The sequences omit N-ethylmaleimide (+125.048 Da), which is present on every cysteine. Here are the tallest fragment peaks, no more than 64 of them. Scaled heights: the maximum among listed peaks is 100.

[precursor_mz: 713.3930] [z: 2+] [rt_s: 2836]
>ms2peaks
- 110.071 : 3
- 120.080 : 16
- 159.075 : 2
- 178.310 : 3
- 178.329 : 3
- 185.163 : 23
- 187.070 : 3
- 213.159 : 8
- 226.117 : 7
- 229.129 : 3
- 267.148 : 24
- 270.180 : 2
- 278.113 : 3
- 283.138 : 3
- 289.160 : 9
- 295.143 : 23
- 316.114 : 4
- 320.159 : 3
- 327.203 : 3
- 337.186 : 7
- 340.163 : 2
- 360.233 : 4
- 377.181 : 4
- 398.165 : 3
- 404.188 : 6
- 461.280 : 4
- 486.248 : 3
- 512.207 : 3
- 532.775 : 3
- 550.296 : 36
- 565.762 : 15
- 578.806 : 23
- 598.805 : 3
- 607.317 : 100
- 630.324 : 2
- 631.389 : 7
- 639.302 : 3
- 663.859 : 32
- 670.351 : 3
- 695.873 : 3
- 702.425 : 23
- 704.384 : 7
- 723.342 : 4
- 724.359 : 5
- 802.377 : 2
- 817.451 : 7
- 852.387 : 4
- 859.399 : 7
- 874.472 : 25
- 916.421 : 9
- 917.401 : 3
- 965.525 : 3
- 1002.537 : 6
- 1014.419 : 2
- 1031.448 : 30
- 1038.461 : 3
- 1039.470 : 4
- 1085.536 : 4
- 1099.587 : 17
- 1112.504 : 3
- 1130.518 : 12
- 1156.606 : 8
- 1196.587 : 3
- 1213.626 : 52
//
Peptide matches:
#1 VIGGPQGDAGLTGRK (almost certain, 99%)
Mods: none | Calculated monoisotopic mass: 1424.7736 Da | Matched intensity: 63% | Backbone bonds with an ion: 11 of 14 | Termini: one end was not made by the enzyme
Interpreted peaks:
y_3 360.233
y_4 461.280
y_6 631.389
y_7 702.425
y_8 817.451
y_9 874.472
y_10 1002.537
y_11 1099.587
y_11^2 550.296
y_12 1156.606
y_12^2 578.806
y_13 1213.626
y_13^2 607.317
y_14^2 663.859
b_2 213.159
b_3 270.180
b_4 327.203
b_8 724.359
y_13-NH3^2 598.805
a_2 185.163
parent-H2O^2 704.384
int. TG 159.075
int. DA 187.070
int. PQ 226.117
int. GPQ 283.138
int. GGPQ 340.163
int. PQGD 398.165

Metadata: The study's record names Yarrowia lipolytica and Rhodotorula toruloides. Digestion of the proteins employed trypsin. Fragmentation: HCD.